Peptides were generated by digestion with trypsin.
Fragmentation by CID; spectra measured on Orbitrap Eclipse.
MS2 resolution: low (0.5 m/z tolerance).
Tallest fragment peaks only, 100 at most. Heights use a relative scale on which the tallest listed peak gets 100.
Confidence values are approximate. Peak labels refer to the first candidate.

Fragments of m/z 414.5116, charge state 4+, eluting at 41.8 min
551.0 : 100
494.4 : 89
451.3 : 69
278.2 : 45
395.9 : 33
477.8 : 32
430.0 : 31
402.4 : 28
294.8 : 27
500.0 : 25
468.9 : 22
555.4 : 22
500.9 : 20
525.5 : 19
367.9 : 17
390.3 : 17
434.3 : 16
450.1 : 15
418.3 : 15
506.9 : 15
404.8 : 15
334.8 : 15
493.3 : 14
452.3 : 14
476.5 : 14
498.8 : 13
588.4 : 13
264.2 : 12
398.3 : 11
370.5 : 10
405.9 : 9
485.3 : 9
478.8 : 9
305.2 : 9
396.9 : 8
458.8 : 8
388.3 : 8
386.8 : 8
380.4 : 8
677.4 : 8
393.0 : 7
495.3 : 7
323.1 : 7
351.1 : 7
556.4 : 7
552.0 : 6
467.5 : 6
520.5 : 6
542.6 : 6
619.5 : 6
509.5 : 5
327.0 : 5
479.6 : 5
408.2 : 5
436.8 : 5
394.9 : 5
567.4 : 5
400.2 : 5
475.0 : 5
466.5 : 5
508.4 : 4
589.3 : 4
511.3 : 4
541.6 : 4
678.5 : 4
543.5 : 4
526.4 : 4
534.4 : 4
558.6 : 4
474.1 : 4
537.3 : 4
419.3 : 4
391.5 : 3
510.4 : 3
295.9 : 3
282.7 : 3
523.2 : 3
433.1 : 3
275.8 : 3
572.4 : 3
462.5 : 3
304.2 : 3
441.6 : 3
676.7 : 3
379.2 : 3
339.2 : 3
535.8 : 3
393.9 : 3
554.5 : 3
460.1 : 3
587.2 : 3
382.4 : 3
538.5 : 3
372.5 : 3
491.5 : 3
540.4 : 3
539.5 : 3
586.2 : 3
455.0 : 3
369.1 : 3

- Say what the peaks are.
  y1 +K(tmtpro) at 451.3, y2 +H at 588.4, y5++ +QSL at 458.8, y6++ +A at 494.4, y7++ +L at 551.0, b1 +(tmtpro)-I at 418.3, b2 +H at 555.4, b2++ at 278.2, b3++ +L at 334.8, b4++ +A at 370.5, b6++ +QS at 477.8, a1 at 390.3, b5++ or y1-NH3 at 434.3, b1 13C at 419.3, y1 13C at 452.3, b2 13C at 556.4, y2 13C at 589.3

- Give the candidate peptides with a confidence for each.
  (tmtpro)-IHLAQSLHK(tmtpro) (0.99)

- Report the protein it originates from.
  Exportin-2 (CSE1L, P55060), residues 926 to 934.

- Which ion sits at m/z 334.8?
  Ion b3++ is the peak at m/z 334.8: the first 3 residues (IHL), charge 2+.

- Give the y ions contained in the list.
  y1, y2, y5, y6 and y7.

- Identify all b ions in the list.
  b1, b2, b3, b4 and b6.